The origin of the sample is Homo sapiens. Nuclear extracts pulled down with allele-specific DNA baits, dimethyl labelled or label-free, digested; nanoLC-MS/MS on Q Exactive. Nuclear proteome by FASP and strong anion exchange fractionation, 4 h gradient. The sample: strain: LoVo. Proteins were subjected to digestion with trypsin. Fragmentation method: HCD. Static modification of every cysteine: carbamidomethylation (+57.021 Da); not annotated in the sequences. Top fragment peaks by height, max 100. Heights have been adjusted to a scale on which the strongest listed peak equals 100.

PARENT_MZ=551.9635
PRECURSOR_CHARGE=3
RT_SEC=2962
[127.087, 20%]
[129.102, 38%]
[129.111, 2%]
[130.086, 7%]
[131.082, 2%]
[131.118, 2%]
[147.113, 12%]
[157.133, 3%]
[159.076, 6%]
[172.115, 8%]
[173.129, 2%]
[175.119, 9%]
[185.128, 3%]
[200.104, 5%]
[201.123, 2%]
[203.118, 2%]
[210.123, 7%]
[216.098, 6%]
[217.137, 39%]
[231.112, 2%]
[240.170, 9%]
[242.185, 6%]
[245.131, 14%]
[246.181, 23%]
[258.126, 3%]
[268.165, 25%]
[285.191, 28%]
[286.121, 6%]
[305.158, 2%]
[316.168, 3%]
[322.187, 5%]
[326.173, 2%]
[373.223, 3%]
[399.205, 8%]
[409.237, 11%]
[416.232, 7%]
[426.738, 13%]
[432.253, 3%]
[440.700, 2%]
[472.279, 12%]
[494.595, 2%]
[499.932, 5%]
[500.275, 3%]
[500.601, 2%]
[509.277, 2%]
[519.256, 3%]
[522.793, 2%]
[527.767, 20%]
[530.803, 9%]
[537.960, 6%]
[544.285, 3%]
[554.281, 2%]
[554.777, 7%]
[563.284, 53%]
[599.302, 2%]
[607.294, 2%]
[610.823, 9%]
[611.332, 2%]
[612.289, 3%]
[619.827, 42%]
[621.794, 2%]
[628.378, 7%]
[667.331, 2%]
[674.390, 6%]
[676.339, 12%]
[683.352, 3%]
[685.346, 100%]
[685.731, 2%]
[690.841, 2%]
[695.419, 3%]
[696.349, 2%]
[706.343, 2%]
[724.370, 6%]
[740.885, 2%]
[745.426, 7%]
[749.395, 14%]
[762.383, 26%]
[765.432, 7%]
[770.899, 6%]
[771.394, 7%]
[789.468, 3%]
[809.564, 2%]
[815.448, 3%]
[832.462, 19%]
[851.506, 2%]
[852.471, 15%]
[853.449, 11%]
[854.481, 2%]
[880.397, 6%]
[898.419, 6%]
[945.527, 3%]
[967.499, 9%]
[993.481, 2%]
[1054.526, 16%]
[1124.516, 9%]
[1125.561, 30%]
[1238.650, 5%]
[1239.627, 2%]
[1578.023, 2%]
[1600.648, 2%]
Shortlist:
#1 (carb)-IKMIASDSHRPEVK (99%)
PTMs: carbamylation on the N-terminus | Formula: C70H120N22O22S | Mass error: +1.1 ppm | Bond coverage: 12 of 13 | Source protein: Bcl-2-associated transcription factor 1 (BCLAF1, Q9NYF8) | Position in protein: 535-548 | Organism: Homo sapiens | Neutral mass: 1652.869 Da | Order not fixed by the main ion series: P11-E12
Peak assignments:
147.113 y1 +K
246.181 y2 +V
472.279 y4 +PE
628.378 y5 +R
765.432 y6 +H
852.471 y7 +S
426.738 y7++
967.499 y8 +D
1054.526 y9 +S
527.767 y9++
1125.561 y10 +A
563.284 y10++
1238.650 y11 +I
619.827 y11++
685.346 y12++ +M
749.395 y13++ +K
499.932 y13+++
285.191 b2 +(carb)-IK
416.232 b3 +M
130.086 y1-NH3
519.256 y9-NH3++
554.281 y10-H2O++
554.777 y10-NH3++
610.823 y11-H2O++
676.339 y12-H2O++
740.885 y13-NH3++
268.165 b2-NH3
399.205 b3-NH3
200.104 b3-NH3++
129.102 a1
131.082 int(AS-CO)
157.133 int(IA-CO)
159.076 int(AS)
185.128 int(IA)
217.137 int(MI-CO)
245.131 int(MI)
316.168 int(MIA)
326.173 int(PEV)
373.223 int(KMI)